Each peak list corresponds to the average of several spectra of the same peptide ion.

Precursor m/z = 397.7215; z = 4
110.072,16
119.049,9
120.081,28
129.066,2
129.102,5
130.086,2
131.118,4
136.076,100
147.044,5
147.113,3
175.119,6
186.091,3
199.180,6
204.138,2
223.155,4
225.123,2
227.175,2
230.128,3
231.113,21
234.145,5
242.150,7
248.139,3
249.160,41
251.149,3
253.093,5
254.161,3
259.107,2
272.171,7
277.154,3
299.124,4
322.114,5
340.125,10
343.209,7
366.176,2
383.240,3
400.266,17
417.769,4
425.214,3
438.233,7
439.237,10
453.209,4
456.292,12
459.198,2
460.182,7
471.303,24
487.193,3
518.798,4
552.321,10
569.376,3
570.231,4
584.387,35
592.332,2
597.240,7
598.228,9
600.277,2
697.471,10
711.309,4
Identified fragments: 147.113 = y1, 400.266 = y3, 471.303 = y4, 584.387 = y5, 697.471 = y6, 417.769 = y7^2, 518.798 = y9^2, 592.332 = y10^2, 277.154 = b2, 129.102 = y1-18, 130.086 = y1-17, 383.240 = y3-17, 249.160 = a2, 199.180 = internal-II-28, 223.155 = internal-HI-28, 227.175 = internal-II, 242.150 = internal-IQ, 251.149 = internal-HI, 253.093 = internal-DH, 254.161 = internal-PR, 322.114 = internal-SDH-18, 340.125 = internal-SDH, 366.176 = internal-DHI, 453.209 = internal-SDHI, 487.193 = internal-FSDH, 110.072 = Imm-H, 120.081 = Imm-F, 136.076 = Imm-Y
Leading candidate: YIQFSDHIIAPRK (confidence 0.99)
Modifications: none
Formula: C74H114N20O19
Calculated monoisotopic mass: 1586.8569 Da
Explained intensity: 68%
From protein: Metal-binding protein ZinT (zinT, P76344)
Organism: Escherichia coli
Residues the ladder does not order: Y1-I2, S5-D6, P11-R12

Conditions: The sample was sourced from Escherichia coli. Precursors were fragmented using HCD.